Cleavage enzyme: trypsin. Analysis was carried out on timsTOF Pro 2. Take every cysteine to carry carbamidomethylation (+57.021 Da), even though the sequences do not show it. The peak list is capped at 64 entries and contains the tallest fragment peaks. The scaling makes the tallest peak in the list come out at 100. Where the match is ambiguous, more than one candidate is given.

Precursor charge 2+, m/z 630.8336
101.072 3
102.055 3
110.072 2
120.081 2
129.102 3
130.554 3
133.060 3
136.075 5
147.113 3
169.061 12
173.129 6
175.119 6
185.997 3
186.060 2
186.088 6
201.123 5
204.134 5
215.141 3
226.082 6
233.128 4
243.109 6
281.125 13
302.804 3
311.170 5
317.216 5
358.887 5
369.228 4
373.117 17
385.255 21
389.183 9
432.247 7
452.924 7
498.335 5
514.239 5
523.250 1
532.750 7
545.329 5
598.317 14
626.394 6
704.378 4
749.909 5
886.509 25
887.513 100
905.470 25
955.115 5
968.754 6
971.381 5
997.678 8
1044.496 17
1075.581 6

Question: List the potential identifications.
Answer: ANGLSCIIDIGK, secure

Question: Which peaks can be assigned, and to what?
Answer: [(129.102, "y1-H2O"), (147.113, "y1"), (169.061, "b2-NH3"), (186.088, "b2"), (204.134, "y2"), (226.082, "b3-NH3"), (243.109, "b3"), (317.216, "y3"), (432.247, "y4"), (545.329, "y5"), (905.470, "y8"), (1075.581, "y10")]

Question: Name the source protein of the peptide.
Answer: Oxysterol-binding protein (GSPATT00032336001, A0BU87), residues 311 to 322 (not unique: other genes encoding it, 2).